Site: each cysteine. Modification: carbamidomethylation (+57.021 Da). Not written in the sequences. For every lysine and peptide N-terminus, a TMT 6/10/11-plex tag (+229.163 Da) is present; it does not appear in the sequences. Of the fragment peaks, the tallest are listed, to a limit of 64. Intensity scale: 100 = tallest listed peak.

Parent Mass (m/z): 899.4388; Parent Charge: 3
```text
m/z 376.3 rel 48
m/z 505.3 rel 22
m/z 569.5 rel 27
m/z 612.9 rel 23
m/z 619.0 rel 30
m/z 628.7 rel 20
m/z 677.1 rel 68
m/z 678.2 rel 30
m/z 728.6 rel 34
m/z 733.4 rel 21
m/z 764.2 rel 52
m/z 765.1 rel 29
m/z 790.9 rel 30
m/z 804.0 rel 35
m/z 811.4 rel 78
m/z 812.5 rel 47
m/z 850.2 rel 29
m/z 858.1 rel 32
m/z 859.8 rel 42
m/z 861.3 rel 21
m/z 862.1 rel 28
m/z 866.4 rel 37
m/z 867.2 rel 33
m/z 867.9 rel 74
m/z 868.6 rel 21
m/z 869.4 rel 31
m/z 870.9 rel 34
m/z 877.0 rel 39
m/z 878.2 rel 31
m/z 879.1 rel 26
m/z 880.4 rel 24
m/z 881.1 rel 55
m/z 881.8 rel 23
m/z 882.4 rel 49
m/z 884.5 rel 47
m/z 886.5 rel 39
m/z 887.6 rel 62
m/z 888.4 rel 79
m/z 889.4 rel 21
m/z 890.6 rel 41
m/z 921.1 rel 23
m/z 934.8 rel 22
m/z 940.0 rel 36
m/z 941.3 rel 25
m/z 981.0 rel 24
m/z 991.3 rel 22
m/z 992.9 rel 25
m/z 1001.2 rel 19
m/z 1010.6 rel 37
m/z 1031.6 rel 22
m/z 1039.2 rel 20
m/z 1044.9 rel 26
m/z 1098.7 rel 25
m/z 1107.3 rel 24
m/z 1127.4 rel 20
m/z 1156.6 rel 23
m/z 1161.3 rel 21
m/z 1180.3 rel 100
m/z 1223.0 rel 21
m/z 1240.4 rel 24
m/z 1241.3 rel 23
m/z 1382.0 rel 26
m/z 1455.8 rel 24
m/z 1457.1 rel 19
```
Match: NGILAIEGTGSDVDDDMSGDEK [90%]
Modifications: only the fixed ones | Precursor mass error: +1.7 ppm | Precursor neutral mass: 2695.295 Da
Assigned peaks: 376.3 (y1), 505.3 (y2), 612.9 (b11-H2O 2+), 677.1 (y4), 678.2 (y4 isotope), 728.6 (b13 2+), 764.2 (y5), 765.1 (y5 isotope), 811.4 (b6), 812.5 (b6 isotope), 850.2 (y14 2+), 1010.6 (b18 2+), 1039.2 (b19 2+), 1098.7 (b9), 1107.3 (y8-H2O), 1161.3 (b21 2+), 1240.4 (y9), 1241.3 (y9 isotope)

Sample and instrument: Organisms in this study: Homo sapiens and Mus musculus. Sample details: material: hippocampus; tmt channels: Ubqln2 knockout and wild type littermates mixed; method: TMT10-plex SPS-MS3, Orbitrap Fusion; fraction: 8. The digest was prepared with trypsin. The data were collected using CID fragmentation. MS2 resolution: low (0.5 m/z tolerance).